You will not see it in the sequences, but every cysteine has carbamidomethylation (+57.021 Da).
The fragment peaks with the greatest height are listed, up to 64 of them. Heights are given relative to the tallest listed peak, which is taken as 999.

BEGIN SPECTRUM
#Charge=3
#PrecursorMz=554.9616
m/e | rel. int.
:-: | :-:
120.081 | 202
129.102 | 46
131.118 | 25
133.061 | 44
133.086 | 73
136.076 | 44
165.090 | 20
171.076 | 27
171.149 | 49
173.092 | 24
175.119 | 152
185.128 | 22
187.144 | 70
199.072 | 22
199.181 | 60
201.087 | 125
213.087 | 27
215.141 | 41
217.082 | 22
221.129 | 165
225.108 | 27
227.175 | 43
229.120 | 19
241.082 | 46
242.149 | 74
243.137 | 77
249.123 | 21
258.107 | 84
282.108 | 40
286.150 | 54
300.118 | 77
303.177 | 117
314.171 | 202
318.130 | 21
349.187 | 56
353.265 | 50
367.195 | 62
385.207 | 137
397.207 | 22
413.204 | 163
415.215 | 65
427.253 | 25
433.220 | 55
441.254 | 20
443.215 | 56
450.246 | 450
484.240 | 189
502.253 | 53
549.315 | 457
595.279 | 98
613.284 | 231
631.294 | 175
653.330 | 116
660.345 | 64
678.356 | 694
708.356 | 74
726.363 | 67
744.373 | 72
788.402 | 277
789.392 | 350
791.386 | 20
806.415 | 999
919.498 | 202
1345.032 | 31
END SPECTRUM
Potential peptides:
1. ESTIAEIIQEVFQR (prob. 99%)
Mods: none | Precursor error: +0.3 ppm | Matched intensity: 79% | Bond coverage: 11 of 13 | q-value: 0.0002 | Species: Sordaria macrospora | Residues the ladder does not order: E1-S2, I4-A5
Fragment matches: 806.415 -> y6, 678.356 -> y5, 549.315 -> y4, 450.246 -> y3, 789.392 -> y6-NH3, 788.402 -> y6-H2O, 613.284 -> b6-H2O, 919.498 -> y7, 120.081 -> imm F, 314.171 -> internal-IAE, 484.240 -> b5-H2O, 631.294 -> b6, 413.204 -> b4-H2O, 175.119 -> y1, 201.087 -> internal-AE, 303.177 -> y2, 258.107 -> internal-QE, 300.118 -> b3-H2O, 242.149 -> internal-IQ, 744.373 -> b7, 187.144 -> internal-TI-CO, 726.363 -> b7-H2O, 660.345 -> y5-H2O, 199.181 -> internal-II-CO, 433.220 -> y3-NH3, 286.150 -> y2-NH3, 502.253 -> b5, 227.175 -> internal-II, 215.141 -> internal-TI, 427.253 -> internal-IAEI, 173.092 -> internal-AE-CO, 199.072 -> b2-H2O, 185.128 -> internal-IA, 217.082 -> b2, 318.130 -> b3, 229.120 -> internal-EV

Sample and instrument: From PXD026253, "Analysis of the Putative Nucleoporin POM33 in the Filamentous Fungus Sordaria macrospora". The material is from Sordaria macrospora. Recorded for this sample: material: mycelium; medium: biomalt maize medium (BMM), liquid; time: 3 days growth; extract: anti-TagRFP-T pulldown, in-gel tryptic digest. The peptides result from digestion with trypsin. MS instrument: Q Exactive HF. The peak lists were processed by MaxQuant, which moves fragments of known charge to their 1+ m/z.